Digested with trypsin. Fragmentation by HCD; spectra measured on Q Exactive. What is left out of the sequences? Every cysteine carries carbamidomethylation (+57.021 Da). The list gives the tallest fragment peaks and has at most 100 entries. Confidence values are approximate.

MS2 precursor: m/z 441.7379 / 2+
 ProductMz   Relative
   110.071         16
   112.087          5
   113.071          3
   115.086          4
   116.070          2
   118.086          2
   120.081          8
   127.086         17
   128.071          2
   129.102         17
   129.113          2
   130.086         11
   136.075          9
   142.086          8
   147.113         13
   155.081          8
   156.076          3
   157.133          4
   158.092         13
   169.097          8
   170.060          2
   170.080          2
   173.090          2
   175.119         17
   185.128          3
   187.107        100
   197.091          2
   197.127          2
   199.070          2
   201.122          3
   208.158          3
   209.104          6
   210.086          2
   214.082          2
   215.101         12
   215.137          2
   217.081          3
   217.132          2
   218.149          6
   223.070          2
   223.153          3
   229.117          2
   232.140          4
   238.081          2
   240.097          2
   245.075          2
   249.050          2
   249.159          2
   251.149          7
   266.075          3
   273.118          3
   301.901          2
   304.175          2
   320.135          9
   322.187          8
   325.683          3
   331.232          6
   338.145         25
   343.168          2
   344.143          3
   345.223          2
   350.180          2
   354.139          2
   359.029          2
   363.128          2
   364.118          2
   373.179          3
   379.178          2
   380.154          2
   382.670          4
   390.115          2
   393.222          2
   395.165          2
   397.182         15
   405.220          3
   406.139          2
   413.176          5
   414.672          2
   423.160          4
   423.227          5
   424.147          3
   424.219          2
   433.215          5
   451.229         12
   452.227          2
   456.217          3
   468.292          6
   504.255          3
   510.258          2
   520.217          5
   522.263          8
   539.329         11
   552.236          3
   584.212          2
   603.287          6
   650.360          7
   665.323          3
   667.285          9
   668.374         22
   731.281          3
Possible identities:
1) DVEAHLAK - 0.99
Mods: none
Monoisotopic mass: 881.4607 Da
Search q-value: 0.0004
Specificity: one end was not made by the enzyme
Ions assigned: a2 at 187.107, internal EAH at 338.145, y6 at 668.374, y1-H2O at 129.102, H immonium at 110.071, y1 at 147.113, b2 at 215.101, internal EAHL at 451.229, y1-NH3 at 130.086, y5 at 539.329, internal EAH-H2O at 320.135, internal AHL at 322.187, y6-H2O at 650.360, y3 at 331.232, y2 at 218.149, y4 at 468.292, b5 at 552.236, b6 at 665.323, y2-NH3 at 201.122, y6-H2O++ at 325.683, b3 at 344.143, b2-H2O at 197.091, internal AHLA at 393.222